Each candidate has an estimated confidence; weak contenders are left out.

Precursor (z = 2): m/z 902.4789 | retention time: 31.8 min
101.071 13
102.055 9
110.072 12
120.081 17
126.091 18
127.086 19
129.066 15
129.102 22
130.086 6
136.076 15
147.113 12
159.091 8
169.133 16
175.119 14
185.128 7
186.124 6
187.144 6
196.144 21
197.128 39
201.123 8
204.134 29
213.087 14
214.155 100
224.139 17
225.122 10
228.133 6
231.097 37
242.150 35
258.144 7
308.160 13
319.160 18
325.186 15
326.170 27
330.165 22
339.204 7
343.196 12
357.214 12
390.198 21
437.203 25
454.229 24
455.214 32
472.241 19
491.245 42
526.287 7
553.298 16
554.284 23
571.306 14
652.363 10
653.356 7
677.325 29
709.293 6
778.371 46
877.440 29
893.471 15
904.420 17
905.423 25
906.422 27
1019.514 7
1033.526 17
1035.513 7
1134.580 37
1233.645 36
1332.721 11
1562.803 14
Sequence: QITEVVTK(fo)VTWTADGK (prob. 90%)
Formula: C80H130N20O27
Precursor error: +1.0 ppm
Intensity explained: 72%
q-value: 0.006
Protein match: Conserved hypothetical membrane protein (SCO3967, Q93J39)
Species: Streptomyces coelicolor
Residues whose order the peaks leave open: Q1-I2
Ion assignments: 147.113 (y1); 204.134 (y2); 319.160 (y3); 390.198 (y4); 491.245 (y5); 677.325 (y6); 778.371 (y7); 877.440 (y8); 1033.526 (y9); 1134.580 (y10); 1233.645 (y11); 1332.721 (y12); 1562.803 (y14); 242.150 (b2); 343.196 (b3); 472.241 (b4); 571.306 (b5); 129.102 (y1-H2O); 130.086 (y1-NH3); 186.124 (y2-H2O); 224.139 (b2-H2O); 225.122 (b2-NH3); 325.186 (b3-H2O); 326.170 (b3-NH3); 454.229 (b4-H2O); 455.214 (b4-NH3); 553.298 (b5-H2O); 554.284 (b5-NH3); 652.363 (b6-H2O); 101.071 (a1); 214.155 (a2); 893.471 (precursor-H2O 2+); 201.123 (int. VT); 213.087 (int. TE-H2O); 231.097 (int. TE); 258.144 (int. TK(fo)); 330.165 (int. TEV); 339.204 (int. VTK(fo)-H2O); 357.214 (int. VTK(fo)); 102.055 (immonium E); 159.091 (immonium W)

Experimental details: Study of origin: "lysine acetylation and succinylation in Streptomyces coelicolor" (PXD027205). Species: Streptomyces coelicolor. Recorded for this sample: strain: M145; material: mycelium cells; medium: TSB with 50 mM glucose; time: log phase, 2 days. Proteolysis: trypsin. Spectra were acquired by HCD fragmentation; the instrument was Q Exactive HF-X.